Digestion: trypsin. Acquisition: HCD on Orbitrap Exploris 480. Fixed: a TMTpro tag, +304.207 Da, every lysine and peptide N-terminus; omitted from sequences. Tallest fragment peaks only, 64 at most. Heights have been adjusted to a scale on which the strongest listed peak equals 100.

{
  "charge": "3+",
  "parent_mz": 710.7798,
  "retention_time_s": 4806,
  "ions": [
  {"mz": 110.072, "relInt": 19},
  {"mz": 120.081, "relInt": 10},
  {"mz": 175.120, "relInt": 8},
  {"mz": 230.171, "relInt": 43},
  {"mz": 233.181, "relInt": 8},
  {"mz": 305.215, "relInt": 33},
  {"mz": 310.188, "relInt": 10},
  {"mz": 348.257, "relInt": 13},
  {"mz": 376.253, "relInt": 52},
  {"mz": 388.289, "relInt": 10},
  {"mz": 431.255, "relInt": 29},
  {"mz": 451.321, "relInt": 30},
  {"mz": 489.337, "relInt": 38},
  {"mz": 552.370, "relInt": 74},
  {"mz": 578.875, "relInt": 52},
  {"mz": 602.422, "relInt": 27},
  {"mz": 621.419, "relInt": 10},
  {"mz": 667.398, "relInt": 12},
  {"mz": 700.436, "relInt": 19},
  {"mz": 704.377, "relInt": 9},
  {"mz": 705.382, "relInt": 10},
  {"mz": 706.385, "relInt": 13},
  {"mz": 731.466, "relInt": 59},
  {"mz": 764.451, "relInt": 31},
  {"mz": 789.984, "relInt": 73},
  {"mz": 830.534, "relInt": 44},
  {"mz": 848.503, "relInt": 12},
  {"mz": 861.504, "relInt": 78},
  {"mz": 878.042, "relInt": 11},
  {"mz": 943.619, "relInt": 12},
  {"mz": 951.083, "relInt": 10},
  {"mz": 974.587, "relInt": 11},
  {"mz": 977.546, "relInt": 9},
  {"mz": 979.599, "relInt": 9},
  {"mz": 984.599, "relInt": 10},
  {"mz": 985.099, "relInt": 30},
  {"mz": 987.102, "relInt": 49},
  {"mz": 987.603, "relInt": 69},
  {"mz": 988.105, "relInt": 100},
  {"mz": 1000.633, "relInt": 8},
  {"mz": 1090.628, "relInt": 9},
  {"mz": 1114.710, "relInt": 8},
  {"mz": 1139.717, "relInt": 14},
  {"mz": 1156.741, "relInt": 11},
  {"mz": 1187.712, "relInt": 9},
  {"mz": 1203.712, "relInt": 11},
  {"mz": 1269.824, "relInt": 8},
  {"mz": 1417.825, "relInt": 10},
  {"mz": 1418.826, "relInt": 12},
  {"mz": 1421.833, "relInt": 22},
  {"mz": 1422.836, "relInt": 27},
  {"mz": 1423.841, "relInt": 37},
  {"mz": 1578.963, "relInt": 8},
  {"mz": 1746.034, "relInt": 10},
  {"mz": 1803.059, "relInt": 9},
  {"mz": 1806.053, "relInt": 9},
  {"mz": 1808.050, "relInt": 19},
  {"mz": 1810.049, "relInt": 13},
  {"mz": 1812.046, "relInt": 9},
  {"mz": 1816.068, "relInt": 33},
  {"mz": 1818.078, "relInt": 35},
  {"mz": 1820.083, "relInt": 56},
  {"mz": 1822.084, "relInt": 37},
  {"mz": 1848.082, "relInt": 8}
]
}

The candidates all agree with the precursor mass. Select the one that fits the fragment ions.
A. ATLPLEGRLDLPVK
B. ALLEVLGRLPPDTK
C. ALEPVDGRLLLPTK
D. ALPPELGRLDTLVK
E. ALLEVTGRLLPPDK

ALLEVLGRLPPDTK, listed as B. Matches (b and y ions) = 3 for A, 22 for B, 7 for C, 4 for D and 8 for E.

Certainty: very high
Peak annotations: y(1) (451.32), y(2) (552.37), y(3) (667.40), y(4) (764.45), y(5) (861.50), y(5)++ (431.26), y(6) (974.59), y(8) (1187.71), y(10)++ (700.44), y(13)++ (878.04), b(1) (376.25), b(2) (489.34), b(3) (602.42), b(4) (731.47), b(5) (830.53), b(6) (943.62), b(7) (1000.63), b(8) (1156.74), b(8)++ (578.88), b(9) (1269.82), b(12) (1578.96), b(12)++ (789.98), b(8)-NH3 (1139.72), a(1) (348.26), whole tag (305.22)